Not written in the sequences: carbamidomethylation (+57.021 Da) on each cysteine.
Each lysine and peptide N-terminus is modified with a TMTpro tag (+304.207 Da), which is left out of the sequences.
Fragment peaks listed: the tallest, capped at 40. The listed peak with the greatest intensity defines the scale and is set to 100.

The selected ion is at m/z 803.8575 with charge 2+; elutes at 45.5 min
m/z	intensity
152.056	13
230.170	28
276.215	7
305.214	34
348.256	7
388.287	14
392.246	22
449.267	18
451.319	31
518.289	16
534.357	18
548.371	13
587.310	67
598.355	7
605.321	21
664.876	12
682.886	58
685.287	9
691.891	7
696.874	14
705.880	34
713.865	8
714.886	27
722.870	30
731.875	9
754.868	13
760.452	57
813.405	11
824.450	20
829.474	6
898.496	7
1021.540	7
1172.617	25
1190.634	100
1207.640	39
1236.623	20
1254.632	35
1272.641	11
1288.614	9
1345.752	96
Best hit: SGS(ph)S(ph)PEM(ox)K
How sure: 90%
Competing matches: nothing close
Mods: phosphorylation on S3, phosphorylation on S4 and oxidation on M7
Monoisotopic mass: 1605.7008 Da
Error: -0.2 ppm
Bonds covered: 5 of 7
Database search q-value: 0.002
Protein match: Serine/arginine repetitive matrix protein 2 (Srrm2, Q8BTI8)
Residues: 1554-1561
Taxon: Mus musculus
Neutral mass: 1605.700 Da
What each peak is:
cleaved tag	305.214
b1	392.246
b2	449.267
y1	451.319
b3-H3PO4	518.289
y2-CH4SO	534.357
y2	598.355
b4-H3PO4	685.287
p-H3PO4 2+	754.868
y4-CH4SO	760.452
y4	824.450

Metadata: The sample analysed here came from Mus musculus. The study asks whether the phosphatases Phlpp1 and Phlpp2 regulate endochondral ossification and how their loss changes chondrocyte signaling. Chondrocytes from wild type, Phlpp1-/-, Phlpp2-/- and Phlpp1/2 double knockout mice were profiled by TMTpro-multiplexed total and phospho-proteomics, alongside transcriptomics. Conditions of this sample: material: chondrocytes; extract: phosphopeptide enriched (Fe-NTA); fraction: 09. Proteolysis was carried out with trypsin. Mass spectrometer used: Orbitrap Fusion Lumos.